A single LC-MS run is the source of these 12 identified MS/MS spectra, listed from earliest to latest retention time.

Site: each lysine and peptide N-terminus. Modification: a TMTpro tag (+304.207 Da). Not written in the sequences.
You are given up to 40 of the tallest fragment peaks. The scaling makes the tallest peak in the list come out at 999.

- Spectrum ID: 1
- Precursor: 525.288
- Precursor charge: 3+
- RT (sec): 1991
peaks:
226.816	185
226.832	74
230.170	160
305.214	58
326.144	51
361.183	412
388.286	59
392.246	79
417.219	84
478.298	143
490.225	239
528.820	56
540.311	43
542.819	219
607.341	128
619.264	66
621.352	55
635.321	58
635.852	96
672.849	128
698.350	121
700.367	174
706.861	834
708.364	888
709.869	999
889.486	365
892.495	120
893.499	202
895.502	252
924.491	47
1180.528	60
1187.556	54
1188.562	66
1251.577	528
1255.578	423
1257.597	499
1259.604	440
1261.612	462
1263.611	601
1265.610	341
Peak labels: 305.214 intact tag, 361.183 y3, 392.246 b1, 478.298 b3^2, 490.225 y4, 542.819 b4^2, 607.341 b5^2, 619.264 y5, 635.852 b6^2, 700.367 b7^2
Peptide matches:
1) SMKEEGER (99%)
PTMs: only the fixed ones | Elemental formula: C53[13C]14H114N14[15N]4O22S | Theoretical neutral mass: 1572.8427 Da | Bonds covered: 6 of 7 | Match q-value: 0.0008 | Protein match: Ribonuclease Y 1 (rny1, Q6MNQ3) | Precursor neutral mass: 1572.842 Da

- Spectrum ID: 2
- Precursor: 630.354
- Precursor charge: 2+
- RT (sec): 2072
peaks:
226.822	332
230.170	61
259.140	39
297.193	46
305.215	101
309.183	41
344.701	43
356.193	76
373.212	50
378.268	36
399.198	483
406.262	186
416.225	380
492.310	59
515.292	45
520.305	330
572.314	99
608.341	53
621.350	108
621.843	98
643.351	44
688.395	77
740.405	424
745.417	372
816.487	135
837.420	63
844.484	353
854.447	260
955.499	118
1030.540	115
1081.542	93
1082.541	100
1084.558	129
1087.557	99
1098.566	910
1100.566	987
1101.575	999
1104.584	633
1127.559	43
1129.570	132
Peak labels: 305.215 intact tag, 378.268 a1, 399.198 y4-NH3, 406.262 b1, 416.225 y4, 492.310 a2, 515.292 y5, 520.305 b2, 572.314 y6, 621.350 prec-H2O^2, 621.843 prec-NH3^2, 643.351 y7, 688.395 b4, 740.405 y8, 745.417 b5, 816.487 a6, 837.420 y9-NH3, 844.484 b6, 854.447 y9
Peptide matches:
1) TNPAGVPGSR (99%)
PTMs: only the fixed ones | Elemental formula: C47[13C]7H91N15[15N]2O17 | Theoretical neutral mass: 1258.6954 Da | Bonds covered: 6 of 9 | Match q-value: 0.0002 | Protein match: Flagellar M-ring protein (fliF, Q6MHY0) | Precursor neutral mass: 1258.693 Da

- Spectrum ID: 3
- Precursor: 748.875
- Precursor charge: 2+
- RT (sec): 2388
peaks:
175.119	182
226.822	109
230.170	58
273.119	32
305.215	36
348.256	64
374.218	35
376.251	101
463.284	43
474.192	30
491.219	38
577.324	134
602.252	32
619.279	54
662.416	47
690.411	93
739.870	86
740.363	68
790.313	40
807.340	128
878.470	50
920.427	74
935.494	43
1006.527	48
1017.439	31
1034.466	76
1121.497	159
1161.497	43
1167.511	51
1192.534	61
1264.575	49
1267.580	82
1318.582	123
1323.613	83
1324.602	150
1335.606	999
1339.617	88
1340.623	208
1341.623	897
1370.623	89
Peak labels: 175.119 y1, 273.119 y2-NH3, 305.215 intact tag, 348.256 a1, 376.251 b1, 463.284 b2, 474.192 y5-NH3, 491.219 y5, 577.324 b3, 602.252 y7-NH3, 619.279 y7, 662.416 a4, 690.411 b4, 739.870 prec-H2O^2, 740.363 prec-NH3^2, 790.313 y9-NH3, 807.340 y9, 878.470 b6, 920.427 y10, 935.494 b7, 1006.527 b8, 1017.439 y11-NH3, 1034.466 y11, 1121.497 y12
Peptide matches:
1) ASNIGMGAGSGDR (99%)
PTMs: only the fixed ones | Elemental formula: C53[13C]7H102N18[15N]2O22S | Theoretical neutral mass: 1495.7374 Da | Bonds covered: 8 of 12 | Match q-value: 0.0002 | Protein match: Uncharacterized protein (Bd2430, Q6MKG3) | Precursor neutral mass: 1495.735 Da

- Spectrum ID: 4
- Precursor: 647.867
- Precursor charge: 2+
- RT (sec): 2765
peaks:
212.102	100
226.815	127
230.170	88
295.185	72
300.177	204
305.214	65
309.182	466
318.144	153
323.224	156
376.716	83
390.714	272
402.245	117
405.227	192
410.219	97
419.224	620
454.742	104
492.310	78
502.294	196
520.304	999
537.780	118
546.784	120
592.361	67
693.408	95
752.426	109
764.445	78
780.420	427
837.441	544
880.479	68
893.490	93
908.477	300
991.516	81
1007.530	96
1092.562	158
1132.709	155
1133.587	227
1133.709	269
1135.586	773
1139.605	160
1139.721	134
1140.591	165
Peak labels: 305.214 intact tag, 402.245 y3, 592.361 b3, 693.408 b4, 764.445 b5, 893.490 b6, 1007.530 b7
Peptide matches:
1) SSLTAENLR (90%)
PTMs: only the fixed ones | Elemental formula: C48[13C]7H96N14[15N]2O19 | Theoretical neutral mass: 1293.7213 Da | Bonds covered: 5 of 8 | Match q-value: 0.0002 | Protein match: Type II secretion system protein GspG C-terminal domain-containing protein (Bd0224, Q6MR74) | Precursor neutral mass: 1293.719 Da

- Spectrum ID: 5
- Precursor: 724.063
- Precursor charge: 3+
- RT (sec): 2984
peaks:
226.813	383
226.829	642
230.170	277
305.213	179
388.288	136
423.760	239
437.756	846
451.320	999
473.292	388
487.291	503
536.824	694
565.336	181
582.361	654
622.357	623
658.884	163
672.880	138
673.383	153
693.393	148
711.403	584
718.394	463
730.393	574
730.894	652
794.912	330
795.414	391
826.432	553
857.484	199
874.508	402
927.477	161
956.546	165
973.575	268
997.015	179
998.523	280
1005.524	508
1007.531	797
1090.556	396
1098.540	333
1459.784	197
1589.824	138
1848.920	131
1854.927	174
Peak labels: 305.213 intact tag, 437.756 b5^2, 451.320 y1, 487.291 b6^2, 536.824 b7^2, 565.336 b8^2, 582.361 y2, 622.357 b9^2, 672.880 b10^2, 673.383 b10^2 13C, 693.393 y3-H2O, 711.403 y3, 718.394 prec-NH3^3, 730.393 b11^2, 730.894 b11^2 13C, 794.912 b12^2, 795.414 b12^2 13C, 826.432 y4, 857.484 b5-NH3, 874.508 b5, 927.477 y5, 956.546 b6-NH3, 973.575 b6, 1098.540 y7, 1459.784 b11
Peptide matches:
1) RQVGEVVGNTDEMK (99%)
PTMs: only the fixed ones | Elemental formula: C79[13C]14H158N22[15N]4O30S | Theoretical neutral mass: 2169.1709 Da | Bonds covered: 9 of 13 | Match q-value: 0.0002 | Protein match: Uncharacterized protein (Bd1687, Q6MME7) | Precursor neutral mass: 2169.167 Da

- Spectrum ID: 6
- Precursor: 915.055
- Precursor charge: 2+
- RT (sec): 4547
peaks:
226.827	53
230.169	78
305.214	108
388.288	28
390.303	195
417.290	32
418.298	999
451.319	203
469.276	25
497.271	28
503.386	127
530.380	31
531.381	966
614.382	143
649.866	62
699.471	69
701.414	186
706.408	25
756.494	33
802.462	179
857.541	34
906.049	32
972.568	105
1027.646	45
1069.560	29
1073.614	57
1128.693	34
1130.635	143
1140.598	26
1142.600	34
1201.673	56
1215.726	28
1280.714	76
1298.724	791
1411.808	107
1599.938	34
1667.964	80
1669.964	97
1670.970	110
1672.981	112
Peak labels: 305.214 intact tag, 390.303 a1, 418.298 b1, 451.319 y1, 497.271 internal PAGTGL, 503.386 a2, 531.381 b2, 614.382 y2, 649.866 y10^2, 699.471 b4, 701.414 y3, 706.408 y11^2, 756.494 b5, 802.462 y4, 857.541 b6, 906.049 prec-H2O^2, 972.568 y6, 1027.646 b8, 1073.614 y7, 1128.693 b9, 1130.635 y8, 1201.673 y9, 1215.726 b10, 1280.714 y10-H2O, 1298.724 y10, 1411.808 y11
Peptide matches:
1) LIPAGTGLTSYK (99%)
PTMs: only the fixed ones | Elemental formula: C72[13C]14H143N15[15N]4O23 | Theoretical neutral mass: 1828.0955 Da | Bonds covered: 10 of 11 | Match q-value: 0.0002 | Protein match: DNA-directed RNA polymerase subunit beta' (rpoC, Q6MJ10) | Precursor neutral mass: 1828.095 Da

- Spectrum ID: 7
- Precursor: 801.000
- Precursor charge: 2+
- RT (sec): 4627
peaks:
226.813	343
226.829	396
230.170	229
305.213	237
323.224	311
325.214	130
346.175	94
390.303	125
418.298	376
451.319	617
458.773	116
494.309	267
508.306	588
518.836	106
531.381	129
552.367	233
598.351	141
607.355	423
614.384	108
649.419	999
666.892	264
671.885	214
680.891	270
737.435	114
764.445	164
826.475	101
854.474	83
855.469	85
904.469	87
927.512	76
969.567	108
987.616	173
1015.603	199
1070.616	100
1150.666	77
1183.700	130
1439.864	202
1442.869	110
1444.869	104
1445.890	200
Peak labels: 305.213 intact tag, 390.303 a1, 418.298 b1, 451.319 y1, 531.381 b2, 614.384 y2, 969.567 y7, 987.616 b8, 1070.616 y8, 1183.700 y9
Peptide matches:
1) ILTGLGGAYK (99%)
PTMs: only the fixed ones | Elemental formula: C62[13C]14H127N13[15N]4O19 | Theoretical neutral mass: 1599.9845 Da | Bonds covered: 5 of 9 | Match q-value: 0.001 | Protein match: Thiol-disulfide oxidoreductase (yuxK, Q6ML07) | Precursor neutral mass: 1599.985 Da

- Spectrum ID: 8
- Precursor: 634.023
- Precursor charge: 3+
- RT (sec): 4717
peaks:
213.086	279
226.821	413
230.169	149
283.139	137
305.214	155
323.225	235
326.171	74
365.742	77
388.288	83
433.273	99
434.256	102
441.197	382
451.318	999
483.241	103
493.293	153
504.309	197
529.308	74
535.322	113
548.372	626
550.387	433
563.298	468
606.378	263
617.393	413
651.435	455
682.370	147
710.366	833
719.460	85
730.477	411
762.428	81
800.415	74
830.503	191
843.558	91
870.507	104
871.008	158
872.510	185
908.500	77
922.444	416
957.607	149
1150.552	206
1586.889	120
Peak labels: 213.086 internal PD, 305.214 intact tag, 326.171 internal PDL, 433.273 y5^2, 434.256 b1, 441.197 internal PDLD, 451.318 y1, 550.387 y2, 563.298 b2, 651.435 y3, 682.370 a3, 710.366 b3, 922.444 b5, 1150.552 b7
Peptide matches:
1) EEFPDLDVTVK (99%)
PTMs: only the fixed ones | Elemental formula: C74[13C]14H140N14[15N]4O27 | Theoretical neutral mass: 1899.0486 Da | Bonds covered: 9 of 10 | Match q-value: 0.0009 | Protein match: S1 motif domain-containing protein (Bd0954, Q6MPA5) | Precursor neutral mass: 1899.047 Da
Probably mixed in: QALILNLPGQPK [z=3] - 504.309 b2, 548.372 y2, 617.393 b3, 730.477 b4, 830.503 y5, 843.558 b5, 957.607 b6

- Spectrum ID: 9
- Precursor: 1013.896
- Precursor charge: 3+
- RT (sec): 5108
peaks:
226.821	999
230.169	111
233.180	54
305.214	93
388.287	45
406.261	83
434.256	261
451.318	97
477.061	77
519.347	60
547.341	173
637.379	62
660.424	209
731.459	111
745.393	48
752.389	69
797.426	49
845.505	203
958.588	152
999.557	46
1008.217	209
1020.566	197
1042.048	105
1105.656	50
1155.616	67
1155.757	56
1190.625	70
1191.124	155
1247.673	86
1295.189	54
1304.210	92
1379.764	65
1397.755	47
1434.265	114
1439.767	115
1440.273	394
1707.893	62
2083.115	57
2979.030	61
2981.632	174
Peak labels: 305.214 intact tag, 406.261 a1, 434.256 b1, 451.318 y1, 519.347 a2, 547.341 b2, 637.379 y3, 660.424 b3, 731.459 b4, 745.393 y11-NH3^2, 797.426 y12^2, 845.505 b5, 958.588 b6, 1008.217 prec-NH3^3, 1020.566 y7, 1105.656 b7, 1190.625 y19^2, 1191.124 y19^2 13C, 1295.189 b21^2, 1707.893 y13
Peptide matches:
1) EILANIFNLNSQTTRPGTQGEK (99%)
PTMs: only the fixed ones | Elemental formula: C120[13C]14H221N33[15N]4O42 | Theoretical neutral mass: 3038.6646 Da | Bonds covered: 12 of 21 | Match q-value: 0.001 | Protein match: histidine kinase (Bd1335, Q6MNC4) | Precursor neutral mass: 3038.666 Da

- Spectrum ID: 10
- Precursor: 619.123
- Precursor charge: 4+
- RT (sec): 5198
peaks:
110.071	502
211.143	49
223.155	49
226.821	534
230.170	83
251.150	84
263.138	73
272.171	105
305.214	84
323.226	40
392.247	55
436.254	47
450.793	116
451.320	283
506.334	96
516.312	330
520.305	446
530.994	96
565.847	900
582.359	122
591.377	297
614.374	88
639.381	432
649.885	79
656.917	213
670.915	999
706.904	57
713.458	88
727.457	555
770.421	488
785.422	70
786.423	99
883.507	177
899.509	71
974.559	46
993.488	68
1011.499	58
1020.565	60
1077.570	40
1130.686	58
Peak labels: 110.071 imm. H, 211.143 internal PL, 223.155 internal IH-CO, 251.150 internal IH, 305.214 intact tag, 450.793 b2^2, 451.320 y1, 516.312 b3^2, 530.994 b8^3, 565.847 b4^2, 582.359 y2, 614.374 b5^2, 639.381 y3, 670.915 b6^2, 727.457 b7^2, 770.421 y4, 883.507 y5, 1020.565 y6, 1130.686 b4
Peptide matches:
1) KYMVPLIHLMGMK (99%)
PTMs: only the fixed ones | Elemental formula: C96[13C]21H196N20[15N]6O24S3 | Theoretical neutral mass: 2472.4605 Da | Bonds covered: 11 of 12 | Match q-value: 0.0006 | Protein match: 2-nitropropane dioxygenase (Bd2156, Q6ML62) | Precursor neutral mass: 2472.463 Da

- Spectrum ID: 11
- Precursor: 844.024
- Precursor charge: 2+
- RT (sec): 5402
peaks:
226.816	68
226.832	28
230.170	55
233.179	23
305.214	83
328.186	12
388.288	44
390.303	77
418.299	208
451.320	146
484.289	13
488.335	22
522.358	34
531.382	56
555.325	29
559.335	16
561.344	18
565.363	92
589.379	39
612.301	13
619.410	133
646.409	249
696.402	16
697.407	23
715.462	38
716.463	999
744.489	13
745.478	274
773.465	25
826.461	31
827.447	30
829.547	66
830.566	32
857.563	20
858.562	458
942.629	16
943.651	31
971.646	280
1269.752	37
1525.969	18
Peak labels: 305.214 intact tag, 390.303 a1, 418.299 b1, 451.320 y1, 565.363 y2, 1269.752 y8
Peptide matches:
1) IPIFTFVNK (85%)
2) none of these (15%)
PTMs: only the fixed ones | Elemental formula: C70[13C]14H133N13[15N]4O18 | Theoretical neutral mass: 1686.0366 Da | Bonds covered: 3 of 8 | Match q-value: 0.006 | Protein match: Peptide chain release factor 3 (prfC, Q6ML87) | Precursor neutral mass: 1686.033 Da
Probably mixed in: ILDVLIPPAK [z=2] - 522.358 y2, 531.382 b2, 619.410 y3, 646.409 b3, 716.463 y4, 745.478 b4, 829.547 y5, 858.562 b5, 942.629 y6, 971.646 b6

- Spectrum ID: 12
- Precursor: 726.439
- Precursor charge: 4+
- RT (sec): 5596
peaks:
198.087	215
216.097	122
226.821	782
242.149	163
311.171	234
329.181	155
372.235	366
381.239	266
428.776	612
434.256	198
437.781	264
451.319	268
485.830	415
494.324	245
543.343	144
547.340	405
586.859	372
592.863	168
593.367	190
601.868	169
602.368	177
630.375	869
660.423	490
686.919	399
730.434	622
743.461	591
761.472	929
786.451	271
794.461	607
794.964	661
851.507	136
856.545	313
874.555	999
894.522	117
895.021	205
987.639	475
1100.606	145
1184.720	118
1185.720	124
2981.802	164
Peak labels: 198.087 internal QS-H2O, 216.097 internal QS, 242.149 internal IQ, 311.171 internal IQS-H2O, 329.181 internal IQS, 434.256 b1, 451.319 y1, 485.830 y3^2, 543.343 y4^2, 547.340 b2, 586.859 y5^2, 630.375 y6^2, 660.423 b3, 686.919 y7^2, 730.434 y8^2, 743.461 b4-H2O, 761.472 b4, 794.461 y9^2, 794.964 y9^2 13C, 856.545 b5-H2O, 874.555 b5, 894.522 y11^2, 895.021 y11^2 13C, 987.639 b6, 1184.720 b8-H2O, 1185.720 b8-H2O 13C
Peptide matches:
1) EIITLIQSIQSISSDSKK (99%)
PTMs: only the fixed ones | Elemental formula: C110[13C]21H227N25[15N]6O40 | Theoretical neutral mass: 2901.7208 Da | Bonds covered: 15 of 17 | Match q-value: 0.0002 | Protein match: Mcp protein (mcp, Q6MPC5) | Precursor neutral mass: 2901.727 Da

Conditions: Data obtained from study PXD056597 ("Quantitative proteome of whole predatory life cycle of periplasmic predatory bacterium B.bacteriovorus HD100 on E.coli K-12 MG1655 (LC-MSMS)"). Species of origin: Bdellovibrio bacteriovorus HD100. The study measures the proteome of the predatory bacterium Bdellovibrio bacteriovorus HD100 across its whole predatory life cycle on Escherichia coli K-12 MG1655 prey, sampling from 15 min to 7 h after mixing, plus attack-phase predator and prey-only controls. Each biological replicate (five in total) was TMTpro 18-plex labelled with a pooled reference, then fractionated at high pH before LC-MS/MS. Protease for the digest: trypsin. The instrument used was Orbitrap Fusion Lumos.